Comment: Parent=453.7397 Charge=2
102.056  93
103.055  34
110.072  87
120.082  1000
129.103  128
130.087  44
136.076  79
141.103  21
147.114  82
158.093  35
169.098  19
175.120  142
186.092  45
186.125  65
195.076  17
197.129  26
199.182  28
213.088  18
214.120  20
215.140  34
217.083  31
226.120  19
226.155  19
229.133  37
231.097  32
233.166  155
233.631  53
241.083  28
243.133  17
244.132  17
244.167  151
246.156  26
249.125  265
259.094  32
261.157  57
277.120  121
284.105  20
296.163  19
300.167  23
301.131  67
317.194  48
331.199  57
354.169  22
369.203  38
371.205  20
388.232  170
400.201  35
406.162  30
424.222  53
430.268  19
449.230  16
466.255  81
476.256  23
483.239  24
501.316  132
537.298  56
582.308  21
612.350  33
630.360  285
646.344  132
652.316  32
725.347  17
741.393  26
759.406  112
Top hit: FEEIAAAR
Confidence: 0.99
Modified residues: none
Cleavages seen: 7 of 7
From protein: Hgt19p (HGT19, Q5A7L9)
Neutral mass: 905.465 Da
Order not shown by the fragments: none
Matched peaks: 120.082 [imm F], 630.360 [y6], 249.125 [a2], 388.232 [y4], 175.120 [y1], 501.316 [y5], 277.120 [b2], 759.406 [y7], 102.056 [imm E], 317.194 [y3], 229.133 [y2-NH3], 158.093 [y1-NH3], 215.140 [internal EI-CO], 612.350 [y6-H2O], 259.094 [internal EE], 231.097 [internal EE-CO], 406.162 [b3], 241.083 [internal EE-H2O], 741.393 [y7-H2O], 246.156 [y2], 300.167 [y3-NH3], 214.120 [internal AAA], 371.205 [y4-NH3], 243.133 [internal EI]

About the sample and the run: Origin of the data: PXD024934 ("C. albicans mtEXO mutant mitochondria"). This sample is of Candida albicans origin. Recorded for this sample: material: isolated mitochondria; extract: FASP trypsin digest. enzyme=trypsin. Instrument used: LTQ Orbitrap Elite. Fragmentation used: HCD.